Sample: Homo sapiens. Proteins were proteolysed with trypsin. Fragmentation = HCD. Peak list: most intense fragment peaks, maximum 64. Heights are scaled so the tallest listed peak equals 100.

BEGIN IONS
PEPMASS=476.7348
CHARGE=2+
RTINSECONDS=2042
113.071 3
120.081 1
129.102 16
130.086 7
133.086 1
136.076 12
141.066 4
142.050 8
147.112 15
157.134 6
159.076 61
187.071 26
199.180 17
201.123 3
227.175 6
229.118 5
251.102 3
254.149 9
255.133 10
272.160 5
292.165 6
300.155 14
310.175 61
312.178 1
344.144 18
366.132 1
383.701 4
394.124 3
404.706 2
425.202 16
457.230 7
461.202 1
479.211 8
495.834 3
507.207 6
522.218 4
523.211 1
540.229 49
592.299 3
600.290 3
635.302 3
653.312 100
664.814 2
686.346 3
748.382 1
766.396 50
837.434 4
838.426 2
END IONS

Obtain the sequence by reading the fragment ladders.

The neutral mass calculated from the precursor m/z 476.7348 and charge 2+ is 951.455 Da.

The y ladder begins at 19.018 (water plus a proton) and is read from the C-terminus:
y1 147.112: +128.094 = K
y2 310.175: +163.063 = Y
y3 425.202: +115.027 = D
y4 540.229: +115.027 = D
y5 653.312: +113.083 = L/I
y6 766.396: +113.084 = L/I
y7 837.434: +71.038 = A
End of the y ladder to MH+: 115.03 = a mass that would fit D

The b series goes from the N-terminus, and its starting value is a proton (1.007):
b? 187.071: +186.064 = a gap (could be W, or A + D, or E + G, in either order)
b? 300.155: +113.084 = L/I

Result: <gap 115.03>ALLDDYK, incomplete where a mass is shown. Leu and Ile weigh the same, so both are written L.

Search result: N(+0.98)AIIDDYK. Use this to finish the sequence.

The gap of 115.03 is N(+0.98), calculated 115.027.
Whole peptide: calculated 951.455 Da, measured 951.455.

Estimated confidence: 99%
Fragment matches:
mz,ion
129.102,y1-H2O
130.086,y1-NH3
136.076,immonium Y
147.112,y1
159.076,a2
187.071,b2
199.180,II-CO internal
201.123,ID-CO internal
227.175,II internal
229.118,ID internal
272.160,a3
292.165,y2-H2O
300.155,b3
310.175,y2
344.144,IDD internal
383.701,y6^2
394.124,DDY internal
425.202,y3
457.230,IIDD internal
507.207,IDDY internal
522.218,y4-H2O
540.229,y4
635.302,y5-H2O
653.312,y5
748.382,y6-H2O
766.396,y6
837.434,y7